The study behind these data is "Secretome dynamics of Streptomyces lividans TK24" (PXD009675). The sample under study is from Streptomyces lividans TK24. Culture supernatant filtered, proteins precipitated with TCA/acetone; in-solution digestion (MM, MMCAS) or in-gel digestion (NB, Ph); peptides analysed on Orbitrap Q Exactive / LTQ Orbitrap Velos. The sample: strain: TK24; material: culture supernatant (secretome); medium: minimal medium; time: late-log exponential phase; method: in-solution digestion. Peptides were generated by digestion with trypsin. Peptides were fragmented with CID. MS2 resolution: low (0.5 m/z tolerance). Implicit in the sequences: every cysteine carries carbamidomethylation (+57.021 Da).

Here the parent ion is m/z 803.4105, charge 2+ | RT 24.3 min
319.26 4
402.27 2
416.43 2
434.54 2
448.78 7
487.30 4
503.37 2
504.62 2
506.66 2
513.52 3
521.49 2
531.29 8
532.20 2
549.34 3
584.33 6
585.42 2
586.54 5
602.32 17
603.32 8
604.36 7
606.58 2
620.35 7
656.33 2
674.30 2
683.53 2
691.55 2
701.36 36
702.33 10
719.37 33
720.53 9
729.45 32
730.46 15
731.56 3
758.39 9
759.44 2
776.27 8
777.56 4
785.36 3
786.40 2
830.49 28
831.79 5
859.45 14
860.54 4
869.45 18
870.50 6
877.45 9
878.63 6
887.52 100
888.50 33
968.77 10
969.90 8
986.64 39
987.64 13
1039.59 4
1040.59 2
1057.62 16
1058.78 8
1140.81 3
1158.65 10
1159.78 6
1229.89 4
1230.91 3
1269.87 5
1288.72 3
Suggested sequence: N[+0.9840]GGFATAVGTPDVVTAK [95%]
Modified residues: deamidation on N1
Chemical formula: C70H112N18O25
Theoretical neutral mass: 1604.8046 Da
Mass error: +1.1 ppm
Intensity explained: 77%
Source protein: N-acetylmuramoyl-L-alanine amidase (SLIV_27125, A0ABM5R7J6)
Protein's organism: Streptomyces lividans
Neutral mass: 1604.806 Da
Order not fixed by the main ion series: N1-A5, P11-V14, T15-K17
Annotation: y3 (319.26) | y7 (729.45) | y8 (830.49) | y9 (887.52) | y10 (986.64) | y11 (1057.62) | y12 (1158.65) | b6 (549.34) | b7 (620.35) | b8 (719.37) | b9 (776.27) | b10 (877.45) | y9-H2O (869.45) | y11-H2O (1039.59) | b6-H2O (531.29) | b7-H2O (602.32) | b8-H2O (701.36) | b9-H2O (758.39) | b10-H2O (859.45) | b8 13C (720.53) | y7 13C (730.46) | b10 13C (878.63) | y9 13C (888.50) | y10 13C (987.64) | y11 13C (1058.78) | y12 13C (1159.78)